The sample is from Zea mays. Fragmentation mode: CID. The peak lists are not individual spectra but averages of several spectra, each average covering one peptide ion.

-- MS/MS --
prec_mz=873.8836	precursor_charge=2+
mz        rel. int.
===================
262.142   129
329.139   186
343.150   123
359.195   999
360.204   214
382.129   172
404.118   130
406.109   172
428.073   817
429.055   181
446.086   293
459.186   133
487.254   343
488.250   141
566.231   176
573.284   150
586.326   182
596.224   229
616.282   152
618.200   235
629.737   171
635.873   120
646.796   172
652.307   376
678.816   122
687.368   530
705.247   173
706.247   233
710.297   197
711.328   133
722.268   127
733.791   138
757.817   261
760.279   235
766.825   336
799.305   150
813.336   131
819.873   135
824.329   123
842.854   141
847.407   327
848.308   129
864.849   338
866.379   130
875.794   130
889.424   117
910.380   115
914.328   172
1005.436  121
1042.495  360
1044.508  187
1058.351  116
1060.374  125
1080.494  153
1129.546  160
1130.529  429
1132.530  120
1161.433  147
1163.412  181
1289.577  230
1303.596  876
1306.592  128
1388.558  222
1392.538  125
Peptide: DVNEC(+57.02)SPEETVQPSR
Assignment confidence: very high
Modifications: carbamidomethylation on C5
Chemical formula: C69H111N21O30S
Monoisotopic mass: 1745.7526 Da
Share of listed intensity explained: 39%
Cleavages seen: 10 of 14
Order not fixed by the main ion series: D1-V2, P7-E9, S14-R15
Assignments:
m/z 262.142: y2
m/z 329.139: b3
m/z 359.195: y3
m/z 360.204: y3 13C
m/z 404.118: int. NEC(+57.02)
m/z 487.254: y4
m/z 488.250: y4 13C
m/z 586.326: y5
m/z 618.200: b5
m/z 687.368: y6
m/z 705.247: b6
m/z 757.817: y13-H2O^2
m/z 766.825: y13^2
m/z 864.849: p-H2O^2
m/z 914.328: b8-NH3
m/z 1042.495: y9
m/z 1060.374: b9
m/z 1129.546: y10
m/z 1161.433: b10
m/z 1289.577: y11
m/z 1388.558: b12